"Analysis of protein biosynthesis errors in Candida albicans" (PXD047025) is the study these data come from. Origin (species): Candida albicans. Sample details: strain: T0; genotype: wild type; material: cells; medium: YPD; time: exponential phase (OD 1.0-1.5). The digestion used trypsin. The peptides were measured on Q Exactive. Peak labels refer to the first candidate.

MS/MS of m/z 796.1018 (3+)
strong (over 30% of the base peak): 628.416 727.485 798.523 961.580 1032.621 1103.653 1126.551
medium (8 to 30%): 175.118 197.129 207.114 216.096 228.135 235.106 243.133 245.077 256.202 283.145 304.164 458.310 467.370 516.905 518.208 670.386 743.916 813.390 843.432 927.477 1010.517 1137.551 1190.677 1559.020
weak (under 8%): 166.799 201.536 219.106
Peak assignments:
175.12 → y1+
458.31 → y4+
628.42 → y6+
727.49 → y7+
798.52 → y8+
961.58 → y9+
1032.62 → y10+
1103.65 → y11+
1190.68 → y12+
1010.52 → b9+
304.16 → b5-H2O++
207.11 → int AY-CO
216.10 → int TN
228.14 → int AVG
235.11 → int AY
Proposed peptides: {"YGIKYGLTNWSAAYAVGLLVAR": "90%"}
PTMs: none
Share of listed intensity explained: 66%
Backbone bonds with an ion: 10 of 21
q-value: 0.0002
From protein: Large ribosomal subunit protein uL18 (RPL5, Q5AGZ7)
Precursor neutral mass: 2385.284 Da
Order not fixed by the main ion series: Y1-N9, G17-L18, L19-A21